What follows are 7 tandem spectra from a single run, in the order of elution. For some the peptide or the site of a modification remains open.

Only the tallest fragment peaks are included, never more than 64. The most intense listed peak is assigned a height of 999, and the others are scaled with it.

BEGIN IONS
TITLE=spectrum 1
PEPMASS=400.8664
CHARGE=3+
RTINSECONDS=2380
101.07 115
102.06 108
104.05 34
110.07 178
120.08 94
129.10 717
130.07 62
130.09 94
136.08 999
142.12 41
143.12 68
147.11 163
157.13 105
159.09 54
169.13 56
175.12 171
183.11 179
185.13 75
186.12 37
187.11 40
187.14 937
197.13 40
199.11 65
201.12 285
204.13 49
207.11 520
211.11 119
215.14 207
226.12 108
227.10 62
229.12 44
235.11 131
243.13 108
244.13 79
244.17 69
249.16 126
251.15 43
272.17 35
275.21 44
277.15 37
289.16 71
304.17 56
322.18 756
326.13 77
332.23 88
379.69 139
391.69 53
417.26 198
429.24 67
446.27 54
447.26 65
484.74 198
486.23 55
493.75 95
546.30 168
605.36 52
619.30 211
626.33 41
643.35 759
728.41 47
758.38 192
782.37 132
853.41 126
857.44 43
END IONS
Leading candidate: AYIAYGDDKGK
Match probability: 99%
Fragment matches:
- 147.11: y1+
- 204.13: y2+
- 332.23: y3+
- 447.26: y4+
- 619.30: y6+
- 782.37: y7+
- 391.69: y7++
- 853.41: y8+
- 235.11: b2+
- 129.10: y1-H2O+
- 130.09: y1-NH3+
- 186.12: y2-H2O+
- 187.11: y2-NH3+
- 207.11: a2+
- 136.08: immonium Y

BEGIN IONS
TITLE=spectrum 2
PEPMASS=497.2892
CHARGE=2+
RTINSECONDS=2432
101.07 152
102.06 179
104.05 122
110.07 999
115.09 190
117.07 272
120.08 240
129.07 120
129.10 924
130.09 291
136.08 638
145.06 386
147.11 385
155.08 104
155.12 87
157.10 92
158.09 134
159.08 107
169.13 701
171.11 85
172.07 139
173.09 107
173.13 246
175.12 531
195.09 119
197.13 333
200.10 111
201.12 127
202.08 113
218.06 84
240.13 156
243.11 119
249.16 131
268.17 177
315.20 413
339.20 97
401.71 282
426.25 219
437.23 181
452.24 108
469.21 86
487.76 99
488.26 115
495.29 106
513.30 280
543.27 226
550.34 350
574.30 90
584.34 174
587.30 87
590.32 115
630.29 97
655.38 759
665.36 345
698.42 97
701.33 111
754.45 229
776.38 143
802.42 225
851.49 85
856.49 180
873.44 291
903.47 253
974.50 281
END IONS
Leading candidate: AAPVAAPTPAK
Match probability: 99%
Fragment matches:
- 147.11: y1+
- 315.20: y3+
- 513.30: y5+
- 584.34: y6+
- 655.38: y7+
- 754.45: y8+
- 851.49: y9+
- 426.25: y9++
- 240.13: b3+
- 339.20: b4+
- 129.10: y1-H2O+
- 130.09: y1-NH3+
- 201.12: y2-NH3+
- 495.29: y5-H2O+
- 115.09: a2+
- 268.17: int APV

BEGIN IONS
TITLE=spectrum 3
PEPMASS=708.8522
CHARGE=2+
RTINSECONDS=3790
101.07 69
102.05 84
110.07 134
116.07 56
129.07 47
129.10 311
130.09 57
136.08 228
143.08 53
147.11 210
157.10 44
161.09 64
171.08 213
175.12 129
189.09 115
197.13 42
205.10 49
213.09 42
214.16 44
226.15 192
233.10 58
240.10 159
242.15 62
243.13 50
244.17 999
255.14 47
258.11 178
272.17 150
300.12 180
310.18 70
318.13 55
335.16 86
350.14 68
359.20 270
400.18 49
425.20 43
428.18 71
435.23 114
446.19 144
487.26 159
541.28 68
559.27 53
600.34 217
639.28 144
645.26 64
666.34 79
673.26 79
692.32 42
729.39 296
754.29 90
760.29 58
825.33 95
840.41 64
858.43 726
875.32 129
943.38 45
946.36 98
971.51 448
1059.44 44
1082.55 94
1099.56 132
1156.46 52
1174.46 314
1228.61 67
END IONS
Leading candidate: STEQIEELQSPR
Match probability: 75%
Fragment matches:
- 175.12: y1+
- 272.17: y2+
- 359.20: y3+
- 487.26: y4+
- 600.34: y5+
- 729.39: y6+
- 858.43: y7+
- 971.51: y8+
- 1099.56: y9+
- 1228.61: y10+
- 189.09: b2+
- 318.13: b3+
- 446.19: b4+
- 559.27: b5+
- 255.14: y2-NH3+
- 840.41: y7-H2O+
- 1082.55: y9-NH3+
- 541.28: y9-H2O++
- 171.08: b2-H2O+
- 300.12: b3-H2O+
- 428.18: b4-H2O+
- 161.09: a2+
- 214.16: int QI-CO
- 240.10: int EQ-H2O
- 242.15: int QI
- 243.13: int IE
- 258.11: int EQ
- 101.07: immonium Q
- 102.05: immonium E

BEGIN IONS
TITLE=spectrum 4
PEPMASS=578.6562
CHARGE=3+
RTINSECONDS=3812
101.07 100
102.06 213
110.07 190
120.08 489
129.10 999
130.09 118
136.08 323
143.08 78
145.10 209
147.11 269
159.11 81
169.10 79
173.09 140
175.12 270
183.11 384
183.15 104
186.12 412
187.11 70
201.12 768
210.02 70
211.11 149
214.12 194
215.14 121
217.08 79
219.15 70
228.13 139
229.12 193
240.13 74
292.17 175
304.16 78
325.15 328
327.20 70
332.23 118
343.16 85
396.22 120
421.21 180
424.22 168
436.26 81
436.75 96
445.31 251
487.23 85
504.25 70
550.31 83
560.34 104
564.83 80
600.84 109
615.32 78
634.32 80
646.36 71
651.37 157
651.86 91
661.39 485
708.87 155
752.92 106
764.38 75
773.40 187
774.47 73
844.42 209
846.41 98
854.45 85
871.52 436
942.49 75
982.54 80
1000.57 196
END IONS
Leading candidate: EVNVYKEPITDLGKK isolated at M+1
Match probability: 99%
Fragment matches:
- 147.11: y1+
- 332.23: y3+
- 445.31: y4+
- 560.34: y5+
- 661.39: y6+
- 774.47: y7+
- 871.52: y8+
- 436.26: y8++
- 1000.57: y9+
- 564.83: y10++
- 646.36: y11++
- 752.92: y13++
- 229.12: b2+
- 343.16: b3+
- 129.10: y1-H2O+
- 130.09: y1-NH3+
- 982.54: y9-H2O+
- 211.11: b2-H2O+
- 325.15: b3-H2O+
- 424.22: b4-H2O+
- 844.42: b7-H2O+
- 102.06: a1+
- 201.12: a2+
- 186.12: int GK
- 214.12: int VN
- 215.14: int IT
- 217.08: int TD
- 292.17: int YK
- 421.21: int YKE
- 136.08: immonium Y

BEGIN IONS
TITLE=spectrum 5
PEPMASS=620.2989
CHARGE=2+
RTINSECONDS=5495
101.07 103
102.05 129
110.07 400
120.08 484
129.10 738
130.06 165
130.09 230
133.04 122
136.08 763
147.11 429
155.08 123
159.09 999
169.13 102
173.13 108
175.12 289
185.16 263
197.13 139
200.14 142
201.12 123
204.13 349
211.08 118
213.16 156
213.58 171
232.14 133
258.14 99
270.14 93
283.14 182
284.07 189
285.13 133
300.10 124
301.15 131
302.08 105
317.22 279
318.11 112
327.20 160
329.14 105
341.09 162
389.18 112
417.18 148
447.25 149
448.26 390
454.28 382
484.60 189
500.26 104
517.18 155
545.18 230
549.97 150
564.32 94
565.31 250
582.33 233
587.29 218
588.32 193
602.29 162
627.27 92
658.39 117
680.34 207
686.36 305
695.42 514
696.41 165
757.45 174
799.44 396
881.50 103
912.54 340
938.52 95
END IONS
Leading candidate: C(+39.99)ASGWIQHGIK
Match probability: 70%
Fragment matches:
- 147.11: y1+
- 317.22: y3+
- 454.28: y4+
- 582.33: y5+
- 695.42: y6+
- 881.50: y7+
- 938.52: y8+
- 302.08: b3+
- 545.18: b5+
- 129.10: y1-H2O+
- 130.09: y1-NH3+
- 565.31: y5-NH3+
- 284.07: b3-H2O+
- 341.09: b4-H2O+
- 517.18: a5+
- 101.07: immonium Q
- 110.07: immonium H
- 159.09: immonium W

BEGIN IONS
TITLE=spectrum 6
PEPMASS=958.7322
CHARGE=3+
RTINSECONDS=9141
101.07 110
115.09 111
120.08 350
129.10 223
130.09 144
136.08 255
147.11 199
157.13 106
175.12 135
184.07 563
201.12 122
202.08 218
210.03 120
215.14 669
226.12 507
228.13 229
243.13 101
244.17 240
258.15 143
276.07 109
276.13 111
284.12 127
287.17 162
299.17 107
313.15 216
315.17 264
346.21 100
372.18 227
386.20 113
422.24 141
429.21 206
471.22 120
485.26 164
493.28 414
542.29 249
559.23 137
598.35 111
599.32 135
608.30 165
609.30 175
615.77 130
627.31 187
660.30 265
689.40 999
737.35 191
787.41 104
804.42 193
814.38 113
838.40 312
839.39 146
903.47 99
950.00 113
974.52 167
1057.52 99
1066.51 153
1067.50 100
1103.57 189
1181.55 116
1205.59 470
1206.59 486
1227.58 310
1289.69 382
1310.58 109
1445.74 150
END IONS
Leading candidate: (+43.01)-SALNIDC(+57.02)VMQC(+57.02)NDEDDLTEDAFQK
Match probability: 90%
Fragment matches:
- 147.11: y1+
- 422.24: y3+
- 493.28: y4+
- 608.30: y5+
- 737.35: y6+
- 838.40: y7+
- 1066.51: y9+
- 1181.55: y10+
- 1310.58: y11+
- 202.08: b2+
- 315.17: b3+
- 429.21: b4+
- 542.29: b5+
- 129.10: y1-H2O+
- 130.09: y1-NH3+
- 258.15: y2-NH3+
- 184.07: b2-H2O+
- 287.17: a3+
- 299.17: int ALN
- 101.07: immonium Q
- 120.08: immonium F

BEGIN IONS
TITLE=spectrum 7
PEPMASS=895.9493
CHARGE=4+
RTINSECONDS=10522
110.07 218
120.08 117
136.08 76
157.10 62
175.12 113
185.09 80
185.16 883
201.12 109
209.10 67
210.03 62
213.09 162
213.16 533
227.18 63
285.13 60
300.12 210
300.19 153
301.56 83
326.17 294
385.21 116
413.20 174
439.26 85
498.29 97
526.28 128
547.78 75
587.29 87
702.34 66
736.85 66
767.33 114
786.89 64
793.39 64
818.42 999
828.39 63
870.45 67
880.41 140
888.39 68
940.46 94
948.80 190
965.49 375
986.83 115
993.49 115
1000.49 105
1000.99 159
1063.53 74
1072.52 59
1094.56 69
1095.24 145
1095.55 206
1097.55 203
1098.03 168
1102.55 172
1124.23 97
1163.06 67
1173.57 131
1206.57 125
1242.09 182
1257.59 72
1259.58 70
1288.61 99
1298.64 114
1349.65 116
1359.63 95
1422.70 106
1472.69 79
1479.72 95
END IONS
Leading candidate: HQGLESDLLTLDDQINTIVSQGQALADAGHFDR isolated at M+3
Match probability: 80%
Other candidates: HQGLESDLLTLDDQIN(+0.98)TIVSQGQALADAGHFDR isolated at M+2 (confidence 5%)
The extra dalton could be deamidation or an isotope peak.
Fragment matches, taking the likeliest candidate:
- 175.12: y1+
- 702.34: y6+
- 888.39: y8+
- 1072.52: y10+
- 1257.59: y12+
- 1472.69: y14+
- 736.85: y14++
- 767.33: b7+
- 880.41: b8+
- 993.49: b9+
- 1094.56: b10+
- 547.78: b10++
- 110.07: immonium H
- 120.08: immonium F

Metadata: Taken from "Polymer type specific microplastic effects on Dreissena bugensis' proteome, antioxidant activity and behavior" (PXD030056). Organism of origin: Dreissena rostriformis bugensis. The sample: material: digestive gland. Digestion enzyme: trypsin. The mass spectrometer was Q Exactive HF-X.